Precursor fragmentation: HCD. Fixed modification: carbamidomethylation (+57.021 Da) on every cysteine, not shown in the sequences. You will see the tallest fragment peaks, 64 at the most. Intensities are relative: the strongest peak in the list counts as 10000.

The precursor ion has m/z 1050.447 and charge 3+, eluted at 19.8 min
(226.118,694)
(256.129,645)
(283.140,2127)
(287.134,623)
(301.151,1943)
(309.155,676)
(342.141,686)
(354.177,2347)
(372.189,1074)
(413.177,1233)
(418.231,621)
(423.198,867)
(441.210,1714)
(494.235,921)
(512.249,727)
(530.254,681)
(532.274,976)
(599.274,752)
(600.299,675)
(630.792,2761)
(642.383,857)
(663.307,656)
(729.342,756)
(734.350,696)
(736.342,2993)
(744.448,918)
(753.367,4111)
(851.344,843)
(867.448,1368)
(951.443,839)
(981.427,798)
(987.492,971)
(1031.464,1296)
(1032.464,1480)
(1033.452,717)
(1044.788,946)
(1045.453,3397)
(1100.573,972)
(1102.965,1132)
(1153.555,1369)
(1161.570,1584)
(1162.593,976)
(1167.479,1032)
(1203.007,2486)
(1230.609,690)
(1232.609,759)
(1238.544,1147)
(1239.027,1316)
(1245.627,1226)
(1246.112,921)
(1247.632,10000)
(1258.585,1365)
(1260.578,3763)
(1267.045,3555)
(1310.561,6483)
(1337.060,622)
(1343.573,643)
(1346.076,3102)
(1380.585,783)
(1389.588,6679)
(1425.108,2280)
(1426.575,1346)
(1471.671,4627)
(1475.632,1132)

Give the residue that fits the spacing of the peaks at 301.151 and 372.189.
It works out to 71.038, which fits alanine (A) (residue mass 71.037).

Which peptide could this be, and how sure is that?
1) GAATASASGAAEDGACGCLPNPGTFEECHRK (90%)

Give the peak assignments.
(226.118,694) none
(256.129,645) int(PGT)
(283.140,2127) b4-H2O
(287.134,623) int(ASGA)
(301.151,1943) b4
(309.155,676) int(PNP)
(342.141,686) none
(354.177,2347) b5-H2O
(372.189,1074) b5
(413.177,1233) none
(418.231,621) none
(423.198,867) none
(441.210,1714) b6-H2O
(494.235,921) y7-H2O²⁺
(512.249,727) b7-H2O
(530.254,681) b7
(532.274,976) none
(599.274,752) b8-H2O
(600.299,675) y4
(630.792,2761) y10²⁺
(642.383,857) none
(663.307,656) none
(729.342,756) y5
(734.350,696) none
(736.342,2993) y12²⁺
(744.448,918) none
(753.367,4111) none
(851.344,843) none
(867.448,1368) none
(951.443,839) none
(981.427,798) y16²⁺
(987.492,971) none
(1031.464,1296) none
(1032.464,1480) none
(1033.452,717) none
(1044.788,946) prec-NH3³⁺
(1045.453,3397) y18²⁺
(1100.573,972) none
(1102.965,1132) y19²⁺
(1153.555,1369) none
(1161.570,1584) none
(1162.593,976) none
(1167.479,1032) y20²⁺
(1203.007,2486) y21²⁺
(1230.609,690) none
(1232.609,759) none
(1238.544,1147) y22²⁺
(1239.027,1316) none
(1245.627,1226) none
(1246.112,921) none
(1247.632,10000) none
(1258.585,1365) none
(1260.578,3763) y10
(1267.045,3555) y23²⁺
(1310.561,6483) y24²⁺
(1337.060,622) y25-H2O²⁺
(1343.573,643) none
(1346.076,3102) y25²⁺
(1380.585,783) y26-H2O²⁺
(1389.588,6679) y26²⁺
(1425.108,2280) y27²⁺
(1426.575,1346) none
(1471.671,4627) y12
(1475.632,1132) y28²⁺

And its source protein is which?
Mitochondrial import receptor subunit TOM40 homolog (TOMM40, O96008), residues 59 to 89.

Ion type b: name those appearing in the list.
b4, b5 and b7.

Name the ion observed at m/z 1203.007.
You are looking at y21²⁺ at m/z 1203.007, which corresponds to the last 21 residues (AEDGACGCLPNPGTFEECHRK), charge 2+.

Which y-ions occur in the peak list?
y4, y5, y10, y12, y16, y18, y19, y20, y21, y22, y23, y24, y25, y26, y27 and y28.